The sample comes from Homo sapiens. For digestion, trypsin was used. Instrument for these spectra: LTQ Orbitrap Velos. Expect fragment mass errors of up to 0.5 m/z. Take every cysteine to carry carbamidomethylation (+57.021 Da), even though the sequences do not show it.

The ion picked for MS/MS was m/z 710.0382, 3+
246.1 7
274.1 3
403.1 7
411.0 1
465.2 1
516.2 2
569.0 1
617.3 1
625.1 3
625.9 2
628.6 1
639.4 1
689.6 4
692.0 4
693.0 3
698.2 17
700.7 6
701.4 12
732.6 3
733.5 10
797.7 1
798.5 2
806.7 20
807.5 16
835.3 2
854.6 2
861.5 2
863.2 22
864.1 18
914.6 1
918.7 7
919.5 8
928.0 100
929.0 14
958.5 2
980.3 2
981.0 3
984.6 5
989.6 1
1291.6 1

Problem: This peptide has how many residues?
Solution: Number of residues: 17.

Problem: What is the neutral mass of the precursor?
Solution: 2127.093 Da, calculated as (m/z − 1.00728) × 3.

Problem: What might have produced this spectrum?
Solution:
- CLELFSELAEDK[Label:2H(4)]ENYK[Label:2H(4)]K[Label:2H(4)] [99%]

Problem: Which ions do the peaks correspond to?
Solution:
246.1 → a2
274.1 → b2
403.1 → b3
516.2 → b4
733.5 → y12 2+
806.7 → y13 2+
854.6 → y14-H2O 2+
863.2 → y14 2+
928.0 → y15 2+
984.6 → y16 2+

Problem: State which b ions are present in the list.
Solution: b2, b3 and b4.

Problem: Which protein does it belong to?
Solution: Heat shock protein HSP 90-beta (HSP90AB1, P08238), residues 412 to 428.

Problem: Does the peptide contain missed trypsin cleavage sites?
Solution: It has none.